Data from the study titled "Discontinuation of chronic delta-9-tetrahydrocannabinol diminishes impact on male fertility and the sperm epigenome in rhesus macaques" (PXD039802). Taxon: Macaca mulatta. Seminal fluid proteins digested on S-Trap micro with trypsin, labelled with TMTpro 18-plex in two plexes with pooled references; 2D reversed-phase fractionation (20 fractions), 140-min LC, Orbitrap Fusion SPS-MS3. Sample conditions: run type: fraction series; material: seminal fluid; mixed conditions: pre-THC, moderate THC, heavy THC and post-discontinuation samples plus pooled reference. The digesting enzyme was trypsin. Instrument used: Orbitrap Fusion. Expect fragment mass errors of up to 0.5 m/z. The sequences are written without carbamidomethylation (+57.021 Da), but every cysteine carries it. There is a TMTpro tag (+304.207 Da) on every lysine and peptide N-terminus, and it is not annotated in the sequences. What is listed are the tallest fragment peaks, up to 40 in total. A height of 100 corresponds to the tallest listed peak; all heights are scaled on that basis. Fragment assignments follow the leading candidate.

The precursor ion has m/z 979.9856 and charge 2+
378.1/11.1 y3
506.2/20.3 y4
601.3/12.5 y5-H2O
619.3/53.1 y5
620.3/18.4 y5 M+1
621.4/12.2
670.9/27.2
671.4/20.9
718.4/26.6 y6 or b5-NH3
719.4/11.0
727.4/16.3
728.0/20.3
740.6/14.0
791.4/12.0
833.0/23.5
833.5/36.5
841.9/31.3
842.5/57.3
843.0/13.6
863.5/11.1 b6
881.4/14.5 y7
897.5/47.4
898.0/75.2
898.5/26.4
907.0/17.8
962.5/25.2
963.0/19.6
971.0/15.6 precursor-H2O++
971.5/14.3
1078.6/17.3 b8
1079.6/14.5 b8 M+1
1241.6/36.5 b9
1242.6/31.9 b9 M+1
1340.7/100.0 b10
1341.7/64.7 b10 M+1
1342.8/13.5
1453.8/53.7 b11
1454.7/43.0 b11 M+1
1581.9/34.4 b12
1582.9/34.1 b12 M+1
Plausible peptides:
1) TQGGSQTNYVLQTEE 90%
Modified residues: only the fixed ones; Calculated mass: 1957.9554 Da; Precursor error: +0.7 ppm; Bonds covered: 6 of 14; Order not shown by the fragments: T1-Q6, T7-N8, T13-E15